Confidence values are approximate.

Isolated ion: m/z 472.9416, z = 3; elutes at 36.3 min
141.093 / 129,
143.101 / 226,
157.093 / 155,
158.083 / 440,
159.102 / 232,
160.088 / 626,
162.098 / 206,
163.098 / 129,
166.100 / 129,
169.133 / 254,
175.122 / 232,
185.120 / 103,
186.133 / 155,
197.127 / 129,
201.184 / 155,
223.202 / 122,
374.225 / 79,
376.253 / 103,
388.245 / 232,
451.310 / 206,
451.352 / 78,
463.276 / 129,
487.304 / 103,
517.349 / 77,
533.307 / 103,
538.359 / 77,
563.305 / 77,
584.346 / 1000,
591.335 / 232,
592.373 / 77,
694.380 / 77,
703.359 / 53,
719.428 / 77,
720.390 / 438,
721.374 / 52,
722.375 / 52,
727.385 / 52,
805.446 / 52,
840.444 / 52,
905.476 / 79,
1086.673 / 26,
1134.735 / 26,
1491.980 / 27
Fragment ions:
y1+ 175.122
b2+ 463.276
y4+ 487.304
y5+ 584.346
b3+ 591.335
b4-NH3+ 703.359
b4+ 720.390
Top hit: (+304.21)-TGQEIPVNVR
P(correct): 99%
Also possible: nothing close
PTMs: an iTRAQ 8-plex tag on the N-terminus
Mass error: -0.7 ppm
Backbone bonds with an ion: 6 of 9
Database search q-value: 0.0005
Protein match: Cytosolic non-specific dipeptidase (CNDP2, Q96KP4)
Location: 150-159
Neutral mass: 1415.803 Da

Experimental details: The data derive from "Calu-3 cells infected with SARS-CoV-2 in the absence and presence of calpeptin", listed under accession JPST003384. Sample source (organism): Homo sapiens. Conditions of this sample: strain: Calu-3; material: cells. The proteins had been digested by trypsin. The experiment used TripleTOF 5600 as its mass spectrometer.